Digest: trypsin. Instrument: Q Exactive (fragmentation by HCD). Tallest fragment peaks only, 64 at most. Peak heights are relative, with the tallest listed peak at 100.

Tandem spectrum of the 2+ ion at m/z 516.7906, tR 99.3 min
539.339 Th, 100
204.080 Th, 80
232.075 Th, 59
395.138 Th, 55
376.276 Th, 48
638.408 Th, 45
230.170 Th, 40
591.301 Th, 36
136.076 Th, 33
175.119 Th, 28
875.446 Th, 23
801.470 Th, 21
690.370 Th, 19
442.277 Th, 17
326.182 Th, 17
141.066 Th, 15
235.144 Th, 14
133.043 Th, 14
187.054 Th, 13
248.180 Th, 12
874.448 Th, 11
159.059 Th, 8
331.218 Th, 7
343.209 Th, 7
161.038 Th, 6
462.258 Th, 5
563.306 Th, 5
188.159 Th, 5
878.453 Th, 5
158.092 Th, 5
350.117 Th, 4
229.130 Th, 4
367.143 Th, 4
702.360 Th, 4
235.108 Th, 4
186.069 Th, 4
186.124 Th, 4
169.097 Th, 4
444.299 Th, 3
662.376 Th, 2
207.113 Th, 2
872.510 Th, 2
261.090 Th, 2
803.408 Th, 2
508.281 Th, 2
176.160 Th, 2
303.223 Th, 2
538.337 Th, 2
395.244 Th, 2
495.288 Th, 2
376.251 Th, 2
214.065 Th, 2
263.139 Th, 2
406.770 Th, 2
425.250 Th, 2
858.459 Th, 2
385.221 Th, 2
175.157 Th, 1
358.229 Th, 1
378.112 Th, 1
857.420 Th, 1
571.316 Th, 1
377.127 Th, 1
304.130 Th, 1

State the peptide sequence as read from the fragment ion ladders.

Given a precursor m/z of 516.7906 and a charge of 2+, the neutral mass equals 1031.567 Da.

For the y series, read from the C-terminus and start from water plus a proton (19.018):
y1 175.119: +156.101 = R
y3 343.209: +168.090 = a gap, perhaps A + P
y4 442.277: +99.068 = V
y5 571.316: +129.039 = E
y6 702.360: +131.044 = M
The whole peptide (MH+) lies 330.21 above the last y ion, matching T with the terminal +229.16

Start at 1.007 (a proton) and follow the b series from the N-terminus:
b1 331.218: +330.211 = T with the terminal +229.16
b2 462.258: +131.040 = M
b3 591.301: +129.043 = E
b4 690.370: +99.069 = V
b6 858.459: +168.089 = a gap, perhaps A + P
Remaining mass between the last b ion and MH+ - H2O: 156.10 = R

Sequence with mass gaps: [TMT6plex]-TMEV[168.089]R.

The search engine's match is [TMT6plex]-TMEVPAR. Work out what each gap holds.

- PA: calculated 168.090, observed 168.089
Peptide mass: 1031.564 Da (calculated).

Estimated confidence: near certain, 99%
Peak labels:
* 175.119 = y1
* 343.209 = y3
* 442.277 = y4
* 571.316 = y5
* 702.360 = y6
* 331.218 = b1
* 462.258 = b2
* 591.301 = b3
* 690.370 = b4
* 858.459 = b6
* 158.092 = y1-NH3
* 229.130 = y2-NH3
* 326.182 = y3-NH3
* 425.250 = y4-NH3
* 303.223 = a1
* 563.306 = a3
* 662.376 = a4
* 508.281 = prec-NH3^2
* 230.170 = cleaved tag